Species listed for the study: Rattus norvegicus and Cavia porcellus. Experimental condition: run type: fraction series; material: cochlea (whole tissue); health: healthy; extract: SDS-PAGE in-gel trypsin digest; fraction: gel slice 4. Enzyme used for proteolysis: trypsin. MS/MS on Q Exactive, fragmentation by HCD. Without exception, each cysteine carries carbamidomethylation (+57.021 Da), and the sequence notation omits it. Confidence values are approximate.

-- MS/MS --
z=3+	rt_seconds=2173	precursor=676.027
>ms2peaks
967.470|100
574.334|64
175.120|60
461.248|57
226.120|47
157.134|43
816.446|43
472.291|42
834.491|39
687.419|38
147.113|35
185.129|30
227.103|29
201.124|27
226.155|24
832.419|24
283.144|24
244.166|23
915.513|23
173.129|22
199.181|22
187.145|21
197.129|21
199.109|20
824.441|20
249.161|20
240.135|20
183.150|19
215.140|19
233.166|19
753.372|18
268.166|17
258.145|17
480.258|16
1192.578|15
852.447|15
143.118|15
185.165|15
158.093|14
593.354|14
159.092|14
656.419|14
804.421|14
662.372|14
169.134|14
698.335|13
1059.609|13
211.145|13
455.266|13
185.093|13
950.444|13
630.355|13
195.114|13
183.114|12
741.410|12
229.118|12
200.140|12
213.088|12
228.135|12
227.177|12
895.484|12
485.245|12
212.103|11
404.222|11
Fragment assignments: y(1)-NH3 = 158.093; y(1) = 175.120; int IGG = 228.135; y(4) = 404.222; y(5) = 461.248; b(4) = 480.258; y(6) = 574.334; y(7) = 687.419; b(6) = 753.372; y(8) = 834.491; b(7) = 852.447; b(8)-NH3 = 950.444; b(8) = 967.470; y(10) = 1059.609; b(10) = 1192.578
Interpretation: RPPEICVDPQFIIGGATR (confident, 99%)
Mods: only the fixed ones | Elemental formula: C89H144N26O26S | Backbone bonds with an ion: 10 of 17 | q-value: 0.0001 | Protein's organism: Cavia porcellus | Observed mass: 2025.059 Da | Order taken from the database: R1-E4, I5-C6, P9-Q10, G15-T17